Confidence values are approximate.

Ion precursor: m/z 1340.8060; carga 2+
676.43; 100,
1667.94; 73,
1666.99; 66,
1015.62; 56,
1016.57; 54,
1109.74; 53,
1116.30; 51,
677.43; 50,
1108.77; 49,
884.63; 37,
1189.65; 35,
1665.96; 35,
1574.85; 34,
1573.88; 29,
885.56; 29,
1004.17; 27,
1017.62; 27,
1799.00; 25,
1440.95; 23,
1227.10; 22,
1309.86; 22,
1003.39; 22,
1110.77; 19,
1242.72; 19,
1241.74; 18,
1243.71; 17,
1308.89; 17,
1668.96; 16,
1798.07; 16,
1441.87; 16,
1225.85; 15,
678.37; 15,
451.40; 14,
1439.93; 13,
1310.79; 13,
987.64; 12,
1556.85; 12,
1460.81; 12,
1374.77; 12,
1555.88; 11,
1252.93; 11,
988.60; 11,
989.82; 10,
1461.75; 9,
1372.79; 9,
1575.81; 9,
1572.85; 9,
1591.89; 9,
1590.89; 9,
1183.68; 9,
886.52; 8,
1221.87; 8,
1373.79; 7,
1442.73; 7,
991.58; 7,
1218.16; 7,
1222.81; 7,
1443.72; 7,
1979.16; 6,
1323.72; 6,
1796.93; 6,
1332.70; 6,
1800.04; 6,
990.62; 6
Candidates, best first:
- (+304.21)-FK(+304.21)MPEMSIK(+304.21)PQK(+304.21) (confidence 0.99)
Chemical formula: C98[13C]28H210N20[15N]8O29S2
Calculated mass: 2679.5962 Da
Error: +0.5 ppm
Backbone bonds with an ion: 8 of 11
Organism: Homo sapiens
Precursor neutral mass: 2679.597 Da
Residues whose order the peaks leave open: F1-K2, P4-E5, P10-Q11
Peak annotations:
676.43; 100 (y3),
1667.94; 73 (none),
1666.99; 66 (none),
1015.62; 56 (b3),
1016.57; 54 (none),
1109.74; 53 (none),
1116.30; 51 (none),
677.43; 50 (y3 isotope),
1108.77; 49 (y4),
884.63; 37 (b2),
1189.65; 35 (none),
1665.96; 35 (y9),
1574.85; 34 (none),
1573.88; 29 (none),
885.56; 29 (none),
1004.17; 27 (none),
1017.62; 27 (none),
1799.00; 25 (none),
1440.95; 23 (none),
1227.10; 22 (none),
1309.86; 22 (none),
1003.39; 22 (b9^2),
1110.77; 19 (none),
1242.72; 19 (none),
1241.74; 18 (b5),
1243.71; 17 (none),
1308.89; 17 (y6),
1668.96; 16 (none),
1798.07; 16 (none),
1441.87; 16 (none),
1225.85; 15 (none),
678.37; 15 (none),
451.40; 14 (y1),
1439.93; 13 (y7),
1310.79; 13 (none),
987.64; 12 (a3),
1556.85; 12 (b8-NH3 isotope),
1460.81; 12 (none),
1374.77; 12 (none),
1555.88; 11 (b8-NH3),
1252.93; 11 (none),
988.60; 11 (none),
989.82; 10 (none),
1461.75; 9 (none),
1372.79; 9 (b6),
1575.81; 9 (none),
1572.85; 9 (b8),
1591.89; 9 (none),
1590.89; 9 (none),
1183.68; 9 (none),
886.52; 8 (none),
1221.87; 8 (y5),
1373.79; 7 (b6 isotope),
1442.73; 7 (none),
991.58; 7 (none),
1218.16; 7 (none),
1222.81; 7 (y5 isotope),
1443.72; 7 (none),
1979.16; 6 (none),
1323.72; 6 (none),
1796.93; 6 (y10),
1332.70; 6 (none),
1800.04; 6 (none),
990.62; 6 (none)

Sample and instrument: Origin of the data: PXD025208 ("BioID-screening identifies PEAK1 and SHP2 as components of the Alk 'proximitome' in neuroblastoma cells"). In terms of species, the sample is from Homo sapiens. The study used BioID proximity labelling to identify proteins near the receptor tyrosine kinase ALK in neuroblastoma cells. Cells expressing inducible ALK-BirA* fusions were stimulated with ALKAL ligands with or without the ALK inhibitor lorlatinib. Biotinylated proteins were pulled down and quantified by TMT multiplexing. Proteins were subjected to digestion with trypsin. Fragmentation: CID; instrument: Orbitrap Fusion Lumos. Fragment tolerance: 0.5 m/z.